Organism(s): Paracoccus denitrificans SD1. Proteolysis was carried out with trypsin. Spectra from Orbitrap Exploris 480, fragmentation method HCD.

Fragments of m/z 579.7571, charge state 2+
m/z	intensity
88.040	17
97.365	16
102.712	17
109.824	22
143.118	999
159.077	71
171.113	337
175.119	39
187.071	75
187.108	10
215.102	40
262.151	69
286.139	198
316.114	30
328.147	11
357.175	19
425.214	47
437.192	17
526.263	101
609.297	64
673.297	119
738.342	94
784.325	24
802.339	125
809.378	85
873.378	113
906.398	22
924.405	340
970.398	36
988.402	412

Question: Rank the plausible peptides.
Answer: AVDAEM(+15.99)TYSR - 99%

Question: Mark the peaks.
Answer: a2 (143.118), y8 (988.402), y8-64 (924.405), b2 (171.113), b3 (286.139), y6 (802.339), y5 (673.297), y7 (873.378), y4 (526.263), y6-64 (738.342), y7-64 (809.378), int DA (187.071), int DA-28 (159.077), y2 (262.151), y5-64 (609.297), y3 (425.214), int VD (215.102), y1 (175.119), y8-18 (970.398), int DAE (316.114), y6-18 (784.325), b4 (357.175), y7(2+) (437.192), Imm-D (88.040), y5-18(2+) (328.147), int VD-28 (187.108)